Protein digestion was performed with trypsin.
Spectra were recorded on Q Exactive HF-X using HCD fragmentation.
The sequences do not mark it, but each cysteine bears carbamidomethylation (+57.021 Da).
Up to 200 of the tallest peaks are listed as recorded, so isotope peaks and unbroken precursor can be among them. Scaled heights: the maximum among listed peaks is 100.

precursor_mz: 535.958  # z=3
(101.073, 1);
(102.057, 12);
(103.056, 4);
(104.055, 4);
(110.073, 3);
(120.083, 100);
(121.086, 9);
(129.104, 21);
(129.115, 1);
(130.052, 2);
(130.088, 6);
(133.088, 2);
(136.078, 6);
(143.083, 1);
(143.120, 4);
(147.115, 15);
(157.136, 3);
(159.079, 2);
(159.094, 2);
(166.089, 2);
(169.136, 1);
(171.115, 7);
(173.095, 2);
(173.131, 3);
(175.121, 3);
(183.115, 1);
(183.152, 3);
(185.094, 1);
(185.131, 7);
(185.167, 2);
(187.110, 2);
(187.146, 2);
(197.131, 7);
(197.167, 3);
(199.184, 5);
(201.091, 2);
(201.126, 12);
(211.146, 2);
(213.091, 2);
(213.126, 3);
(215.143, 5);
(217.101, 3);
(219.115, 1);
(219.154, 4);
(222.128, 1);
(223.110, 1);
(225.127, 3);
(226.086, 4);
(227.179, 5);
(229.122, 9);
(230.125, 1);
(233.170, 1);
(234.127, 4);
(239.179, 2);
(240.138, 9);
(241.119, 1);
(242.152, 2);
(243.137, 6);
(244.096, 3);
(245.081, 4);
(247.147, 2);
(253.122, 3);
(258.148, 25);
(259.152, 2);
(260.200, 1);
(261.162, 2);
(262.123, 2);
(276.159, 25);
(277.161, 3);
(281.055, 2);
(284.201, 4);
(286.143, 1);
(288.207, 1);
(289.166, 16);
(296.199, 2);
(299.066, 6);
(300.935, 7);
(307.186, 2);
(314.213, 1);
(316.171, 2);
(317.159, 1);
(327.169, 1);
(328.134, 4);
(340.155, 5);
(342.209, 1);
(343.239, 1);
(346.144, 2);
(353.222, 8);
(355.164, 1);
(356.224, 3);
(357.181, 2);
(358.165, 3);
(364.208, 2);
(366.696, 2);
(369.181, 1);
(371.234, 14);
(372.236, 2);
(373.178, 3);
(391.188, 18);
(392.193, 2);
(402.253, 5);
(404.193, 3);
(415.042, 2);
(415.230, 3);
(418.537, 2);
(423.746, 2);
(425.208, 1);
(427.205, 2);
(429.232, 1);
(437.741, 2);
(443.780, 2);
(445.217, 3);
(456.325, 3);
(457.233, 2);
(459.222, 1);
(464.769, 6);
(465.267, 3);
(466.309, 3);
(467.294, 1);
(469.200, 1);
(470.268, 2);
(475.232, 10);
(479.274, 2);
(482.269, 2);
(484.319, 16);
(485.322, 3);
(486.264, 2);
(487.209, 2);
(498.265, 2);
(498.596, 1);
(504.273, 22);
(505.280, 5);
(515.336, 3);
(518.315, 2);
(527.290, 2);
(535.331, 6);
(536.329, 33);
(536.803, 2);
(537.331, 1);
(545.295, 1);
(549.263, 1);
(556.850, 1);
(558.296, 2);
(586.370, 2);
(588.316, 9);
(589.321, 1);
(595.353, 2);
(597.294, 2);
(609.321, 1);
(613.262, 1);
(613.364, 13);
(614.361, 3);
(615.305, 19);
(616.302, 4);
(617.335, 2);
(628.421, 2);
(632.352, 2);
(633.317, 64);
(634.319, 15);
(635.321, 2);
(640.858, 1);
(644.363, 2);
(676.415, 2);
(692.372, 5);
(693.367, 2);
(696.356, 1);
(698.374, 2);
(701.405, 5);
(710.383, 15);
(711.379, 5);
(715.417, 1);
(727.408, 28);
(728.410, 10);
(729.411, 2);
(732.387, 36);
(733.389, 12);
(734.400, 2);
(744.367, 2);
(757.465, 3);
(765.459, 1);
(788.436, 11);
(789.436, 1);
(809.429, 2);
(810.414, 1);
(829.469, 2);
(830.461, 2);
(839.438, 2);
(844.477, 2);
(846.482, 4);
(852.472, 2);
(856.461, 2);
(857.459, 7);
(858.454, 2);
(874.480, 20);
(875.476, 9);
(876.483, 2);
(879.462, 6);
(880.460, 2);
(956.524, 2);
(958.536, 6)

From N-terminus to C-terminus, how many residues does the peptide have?
Residues: 13.

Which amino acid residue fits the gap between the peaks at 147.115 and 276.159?
The distance between the peaks is 129.044, which fits the residue mass of glutamate (E), 129.043.

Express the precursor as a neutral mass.
Computed: 1604.852 Da. Method: (m/z − 1.00728) × 3.

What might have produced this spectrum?
KELLENFVELDEK
P(correct): 99%
Not ruled out: none

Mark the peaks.
- 147.12: y1+
- 276.16: y2+
- 391.19: y3+
- 504.27: y4+
- 633.32: y5+
- 317.16: y5++
- 732.39: y6+
- 366.70: y6++
- 879.46: y7+
- 258.15: b2+
- 371.23: b3+
- 484.32: b4+
- 613.36: b5+
- 307.19: b5++
- 727.41: b6+
- 364.21: b6++
- 874.48: b7+
- 437.74: b7++
- 129.10: y1-H2O+
- 130.09: y1-NH3+
- 373.18: y3-H2O+
- 486.26: y4-H2O+
- 615.31: y5-H2O+
- 240.14: b2-H2O+
- 241.12: b2-NH3+
- 353.22: b3-H2O+
- 466.31: b4-H2O+
- 467.29: b4-NH3+
- 595.35: b5-H2O+
- 710.38: b6-NH3+
- 856.46: b7-H2O+
- 857.46: b7-NH3+
- 429.23: b7-NH3++
- 956.52: b8-NH3+
- 343.24: a3+
- 456.33: a4+
- 846.48: a7+
- 199.18: int(LL-CO)
- 201.13: int(VE-CO)
- 215.14: int(EL-CO)
- 219.15: int(FV-CO)
- 225.13: int(EL-H2O)
- 226.09: int(EN-H2O)
- 227.18: int(LL)
- 229.12: int(VE)
- 234.13: int(NF-CO)
- 243.14: int(EL)
- 244.10: int(EN)
- 245.08: int(DE)
- 247.15: int(FV)
- 262.12: int(NF)
- 340.16: int(ELD-H2O)
- 342.21: int(VEL)
- 356.22: int(ELL)
- 357.18: int(LEN)
- 358.17: int(ELD)
- 457.23: int(VELD)
- 470.27: int(LLEN)
- 487.21: int(ELDE)
- 102.06: Imm-E
- 120.08: Imm-F
- 121.09: Imm-F M+1
- 230.13: int(VE) M+1
- 259.15: b2+ M+1
- 277.16: y2+ M+1
- 372.24: b3+ M+1
- 392.19: y3+ M+1
- 485.32: b4+ M+1
- 505.28: y4+ M+1
- 634.32: y5+ M+1
- 635.32: y5+ M+2
- 728.41: b6+ M+1
- 729.41: b6+ M+2
- 733.39: y6+ M+1
- 875.48: b7+ M+1
- 876.48: b7+ M+2
- 880.46: y7+ M+1